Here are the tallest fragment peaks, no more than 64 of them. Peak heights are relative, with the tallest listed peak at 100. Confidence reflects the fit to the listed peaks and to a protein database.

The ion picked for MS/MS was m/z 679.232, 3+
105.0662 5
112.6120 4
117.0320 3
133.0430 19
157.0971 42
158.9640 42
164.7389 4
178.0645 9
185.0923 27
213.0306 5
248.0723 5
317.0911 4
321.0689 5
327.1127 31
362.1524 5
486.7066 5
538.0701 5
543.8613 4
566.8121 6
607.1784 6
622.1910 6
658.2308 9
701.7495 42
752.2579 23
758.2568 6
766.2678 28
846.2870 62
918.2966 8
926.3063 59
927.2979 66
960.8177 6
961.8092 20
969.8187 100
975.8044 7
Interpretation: PSC(+57.02)C(+57.02)ESSC(+57.02)C(+57.02)RPC(+57.02)C(+57.02)C(+57.02)R
Confidence: 99%
Not ruled out: none found
Theoretical neutral mass: 2034.6715 Da
Matched intensity: 68%
Cleavages seen: 7 of 14
Source protein: Keratin-associated protein 4-6 (KRTAP4-6, Q9BYQ5)
Residues: 152-166
Order not fixed by the main ion series: S7-R10, P11-R15
Peak assignments:
105.0662 5 ?
112.6120 4 ?
117.0320 3 ?
133.0430 19 imm. C(cam)
157.0971 42 a2+
158.9640 42 ?
164.7389 4 ?
178.0645 9 ?
185.0923 27 b2+
213.0306 5 ?
248.0723 5 SC(+57.02) internal
317.0911 4 ?
321.0689 5 C(+57.02)C(+57.02) internal
327.1127 31 b3-H2O+
362.1524 5 ?
486.7066 5 ?
538.0701 5 ?
543.8613 4 ?
566.8121 6 ?
607.1784 6 ?
622.1910 6 ?
658.2308 9 y9++
701.7495 42 y10++
752.2579 23 y5+
758.2568 6 ?
766.2678 28 y11++
846.2870 62 y12++
918.2966 8 ?
926.3063 59 y13++
927.2979 66 ?
960.8177 6 y14-H2O++
961.8092 20 ?
969.8187 100 y14++
975.8044 7 ?

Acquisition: Sample source (organism): Homo sapiens. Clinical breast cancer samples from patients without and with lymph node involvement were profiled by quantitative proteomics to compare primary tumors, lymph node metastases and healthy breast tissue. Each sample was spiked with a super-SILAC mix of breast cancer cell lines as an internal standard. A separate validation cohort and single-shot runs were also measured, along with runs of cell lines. Protease for the digest: trypsin. Acquired with HCD fragmentation.